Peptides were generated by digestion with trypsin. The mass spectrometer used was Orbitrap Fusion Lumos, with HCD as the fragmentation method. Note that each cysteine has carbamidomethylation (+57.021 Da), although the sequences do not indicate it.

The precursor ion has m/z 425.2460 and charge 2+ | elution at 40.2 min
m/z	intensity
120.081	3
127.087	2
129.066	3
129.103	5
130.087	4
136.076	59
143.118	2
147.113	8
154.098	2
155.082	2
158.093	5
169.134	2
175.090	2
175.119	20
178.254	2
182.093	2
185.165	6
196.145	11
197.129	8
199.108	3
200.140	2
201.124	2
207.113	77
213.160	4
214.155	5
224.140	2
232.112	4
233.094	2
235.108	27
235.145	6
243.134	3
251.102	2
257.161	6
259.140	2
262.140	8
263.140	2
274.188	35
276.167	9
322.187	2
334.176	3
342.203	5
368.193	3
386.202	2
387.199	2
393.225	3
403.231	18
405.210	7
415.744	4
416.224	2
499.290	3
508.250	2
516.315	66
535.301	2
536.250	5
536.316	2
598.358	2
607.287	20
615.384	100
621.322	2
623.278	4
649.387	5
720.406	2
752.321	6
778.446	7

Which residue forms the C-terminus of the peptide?
Arginine, written R.

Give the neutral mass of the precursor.
By the relation M = (m/z − 1.00728) × 2, M is 848.477 Da.

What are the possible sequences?
AYVLEVR (secure)

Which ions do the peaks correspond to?
175.12 y1
274.19 y2
403.23 y3
516.32 y4
615.38 y5
778.45 y6
235.11 b2
334.18 b3
158.09 y1-NH3
257.16 y2-NH3
386.20 y3-NH3
499.29 y4-NH3
598.36 y5-NH3
207.11 a2
185.17 internal VL-CO
213.16 internal VL
235.15 internal YV-CO
243.13 internal LE
263.14 internal YV
342.20 internal VLE
136.08 Y immonium